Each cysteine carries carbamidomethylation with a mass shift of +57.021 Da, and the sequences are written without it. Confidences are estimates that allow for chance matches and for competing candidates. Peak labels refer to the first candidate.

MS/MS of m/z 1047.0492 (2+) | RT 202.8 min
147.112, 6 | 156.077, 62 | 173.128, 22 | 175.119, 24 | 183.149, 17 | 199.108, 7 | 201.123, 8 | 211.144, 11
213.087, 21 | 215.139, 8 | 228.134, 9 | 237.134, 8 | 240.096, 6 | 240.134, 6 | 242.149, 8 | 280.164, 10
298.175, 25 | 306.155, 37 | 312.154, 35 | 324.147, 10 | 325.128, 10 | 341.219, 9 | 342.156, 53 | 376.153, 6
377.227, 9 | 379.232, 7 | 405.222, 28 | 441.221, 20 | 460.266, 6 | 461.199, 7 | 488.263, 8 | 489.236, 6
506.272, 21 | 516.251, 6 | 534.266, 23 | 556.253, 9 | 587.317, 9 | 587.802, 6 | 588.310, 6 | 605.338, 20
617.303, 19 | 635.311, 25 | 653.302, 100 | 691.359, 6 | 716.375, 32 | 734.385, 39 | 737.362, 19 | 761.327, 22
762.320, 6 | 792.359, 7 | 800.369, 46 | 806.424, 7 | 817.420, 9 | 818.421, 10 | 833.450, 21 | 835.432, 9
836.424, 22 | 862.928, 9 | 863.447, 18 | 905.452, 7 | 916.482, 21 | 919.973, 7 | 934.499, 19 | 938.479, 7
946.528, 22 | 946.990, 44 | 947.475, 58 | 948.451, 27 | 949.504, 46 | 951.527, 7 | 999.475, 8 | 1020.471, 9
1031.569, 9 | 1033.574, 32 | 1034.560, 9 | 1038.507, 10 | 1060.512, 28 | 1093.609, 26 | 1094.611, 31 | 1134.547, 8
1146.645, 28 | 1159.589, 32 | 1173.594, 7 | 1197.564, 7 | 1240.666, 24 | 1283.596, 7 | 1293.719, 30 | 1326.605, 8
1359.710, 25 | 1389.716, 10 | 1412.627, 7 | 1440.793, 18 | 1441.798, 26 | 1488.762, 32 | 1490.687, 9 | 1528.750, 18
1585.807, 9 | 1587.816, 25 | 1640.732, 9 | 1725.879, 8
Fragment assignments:
  156.077 y1 +H
  342.156 y2 +W
  441.221 y3 +V
  556.253 y4 +D
  653.302 y5 +P
  800.369 y6 +F
  1060.512 y8 +LF
  1159.589 y9 +V
  1359.710 y11 +TV
  1488.762 y12 +E
  1587.816 y13 +V
  862.928 y14++ +H
  946.990 y16++ +PA
  201.123 b2 +TV
  298.175 b3 +P
  506.272 b5 +AH
  605.338 b6 +V
  734.385 b7 +E
  835.432 b8 +T
  934.499 b9 +V
  1033.574 b10 +V
  1146.645 b11 +L
  1293.719 b12 +F
  1440.793 b13 +F
  324.147 y2-H2O
  1240.666 y10-H2O
  280.164 b3-H2O
  488.263 b5-H2O
  716.375 b7-H2O
  817.420 b8-H2O
  916.482 b9-H2O
  173.128 a2
  213.087 internal PD
  237.134 internal HV
  306.155 internal PAH
  312.154 internal PDV
  405.222 internal VPAH
  534.266 internal PAHVE
  635.311 internal PAHVET
  818.421 b8-H2O 13C
  1441.798 b13 13C
Peptide candidates:
  TVPAHVETVVLFFPDVWH: confident, 99%
Modified residues: none; Chemical formula: C102H145N23O25; Calculated monoisotopic mass: 2092.0782 Da; Precursor mass error: +2.7 ppm; Neutral mass: 2092.084 Da

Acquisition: Species: Homo sapiens. Nuclear extracts pulled down with allele-specific DNA baits, dimethyl labelled or label-free, digested; nanoLC-MS/MS on Q Exactive. Nuclear proteome by FASP and strong anion exchange fractionation, 4 h gradient. Experimental condition: strain: LoVo. Fragmentation mode: HCD.